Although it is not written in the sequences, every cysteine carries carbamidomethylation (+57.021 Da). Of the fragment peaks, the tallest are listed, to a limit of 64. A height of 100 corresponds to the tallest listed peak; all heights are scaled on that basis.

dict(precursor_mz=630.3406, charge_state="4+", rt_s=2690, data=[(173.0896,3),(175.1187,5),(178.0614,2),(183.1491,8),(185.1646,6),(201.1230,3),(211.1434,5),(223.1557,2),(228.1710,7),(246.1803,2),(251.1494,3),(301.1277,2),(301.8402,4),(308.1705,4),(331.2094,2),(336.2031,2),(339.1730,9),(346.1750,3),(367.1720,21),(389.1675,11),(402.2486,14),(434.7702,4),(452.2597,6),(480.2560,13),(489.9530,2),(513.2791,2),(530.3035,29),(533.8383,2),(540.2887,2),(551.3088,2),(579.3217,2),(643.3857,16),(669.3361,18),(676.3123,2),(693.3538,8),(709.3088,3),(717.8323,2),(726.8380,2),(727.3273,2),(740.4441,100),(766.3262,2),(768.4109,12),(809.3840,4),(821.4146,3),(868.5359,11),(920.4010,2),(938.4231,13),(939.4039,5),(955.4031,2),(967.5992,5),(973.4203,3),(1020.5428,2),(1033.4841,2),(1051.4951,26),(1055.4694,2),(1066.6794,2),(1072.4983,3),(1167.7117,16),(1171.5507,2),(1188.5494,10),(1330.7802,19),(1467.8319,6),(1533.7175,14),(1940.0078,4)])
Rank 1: TAGHIVDDEIHYTVVKPLQAGVR (very strong)
Elemental formula: C112H180N32O34
Mass error: -0.3 ppm
Intensity explained: 79%
Bond coverage: 18 of 22
Protein: Peptidase C14 caspase domain-containing protein (SMACR_00281, A0A8S9A945)
Stretches of unproven order: T1-A2, G3-H4, G21-V22
Peak assignments: 173.0896 (b2); 175.1187 (y1); 183.1491 (PL-CO internal); 201.1230 (TV internal); 211.1434 (PL internal); 223.1557 (HI-CO internal); 228.1710 (VK internal); 251.1494 (HI internal); 301.1277 (HY internal); 308.1705 (GHI internal); 331.2094 (y3); 367.1720 (b4); 402.2486 (y4); 434.7702 (y8++); 452.2597 (a5); 480.2560 (b5); 489.9530 (y13+++); 513.2791 (y5-NH3); 530.3035 (y5); 533.8383 (y10++); 579.3217 (b6); 643.3857 (y6); 676.3123 (b12++); 717.8323 (b13-H2O++); 726.8380 (b13++); 740.4441 (y7); 809.3840 (b8); 868.5359 (y8); 920.4010 (b9-H2O); 938.4231 (b9); 967.5992 (y9); 1033.4841 (b10-H2O); 1051.4951 (b10); 1066.6794 (y10); 1167.7117 (y11); 1188.5494 (b11); 1330.7802 (y12); 1467.8319 (y13); 1533.7175 (b14-H2O); 1940.0078 (y17)
Looks chimeric with: HVVFGEVADDQSM(ox)NVVK (3+), giving 246.1803 (y2); 336.2031 (b3); 540.2887 (b5); 669.3361 (b6); 693.3538 (y6); 821.4146 (y7)

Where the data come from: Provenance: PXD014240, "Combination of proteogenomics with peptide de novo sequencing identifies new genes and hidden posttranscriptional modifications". Sample from Sordaria macrospora. Proteolysis was carried out with trypsin.